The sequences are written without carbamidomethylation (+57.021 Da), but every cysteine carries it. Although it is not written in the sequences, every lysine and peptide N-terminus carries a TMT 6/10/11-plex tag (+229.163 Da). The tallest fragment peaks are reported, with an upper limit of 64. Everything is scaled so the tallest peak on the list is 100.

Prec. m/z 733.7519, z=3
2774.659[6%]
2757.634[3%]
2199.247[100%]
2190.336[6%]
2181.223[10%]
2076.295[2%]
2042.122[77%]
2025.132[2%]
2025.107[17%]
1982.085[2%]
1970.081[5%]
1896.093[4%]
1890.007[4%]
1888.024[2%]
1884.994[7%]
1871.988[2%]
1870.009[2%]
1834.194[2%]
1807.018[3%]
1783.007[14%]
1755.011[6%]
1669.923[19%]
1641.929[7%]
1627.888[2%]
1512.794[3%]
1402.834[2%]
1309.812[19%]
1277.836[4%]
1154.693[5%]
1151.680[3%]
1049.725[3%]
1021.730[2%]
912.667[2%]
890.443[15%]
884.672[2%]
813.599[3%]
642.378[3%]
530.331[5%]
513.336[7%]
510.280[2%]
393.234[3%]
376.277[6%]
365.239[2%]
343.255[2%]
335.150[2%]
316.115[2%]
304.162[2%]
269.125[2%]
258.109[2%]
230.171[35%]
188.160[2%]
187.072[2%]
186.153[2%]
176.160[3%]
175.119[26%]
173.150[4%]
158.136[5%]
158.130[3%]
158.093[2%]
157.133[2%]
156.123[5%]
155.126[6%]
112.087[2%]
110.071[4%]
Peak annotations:
m/z 175.119: y1+
m/z 304.162: y2+
m/z 530.331: y4+
m/z 890.443: y7+
m/z 1807.018: y11+
m/z 393.234: b1+
m/z 1309.812: b5+
m/z 1669.923: b8+
m/z 1783.007: b9+
m/z 1896.093: b10+
m/z 2025.132: b11+
m/z 158.093: y1-NH3+
m/z 365.239: a1+
m/z 1641.929: a8+
m/z 1755.011: a9+
m/z 2199.247: precursor+
m/z 112.087: immonium R-NH3
m/z 230.171: intact tag
Sequence: YSKKDACELIER
Chance of being right: 99%
Alternative assignments: none
Formula: C88[13C]12H166N21[15N]3O28S; Theoretical neutral mass: 2198.2338 Da; Bond coverage: 6 of 11; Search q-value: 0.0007; Protein: Translation machinery-associated protein 16 (TMA16, Q96EY4); Observed mass: 2198.234 Da; Residues whose order the peaks leave open: S2-D5, A6-E8

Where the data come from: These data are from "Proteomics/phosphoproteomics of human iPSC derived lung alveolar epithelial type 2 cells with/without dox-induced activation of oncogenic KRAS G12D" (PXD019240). Sample from Homo sapiens. Sample conditions: strain: iPSC line with NKX2-1 GFP and SFTPC tdTomato reporters; material: iPSC-derived alveolar epithelial type 2 cells; genotype: doxycycline-inducible KRAS G12D in AAVS1; extract: whole proteome; tmt mix: doxycycline vs vehicle. Enzyme: trypsin. Tandem mass spectra were obtained on Q Exactive HF-X. Peaks come from MaxQuant's processed lists, in which most multiply charged fragments are given as 1+.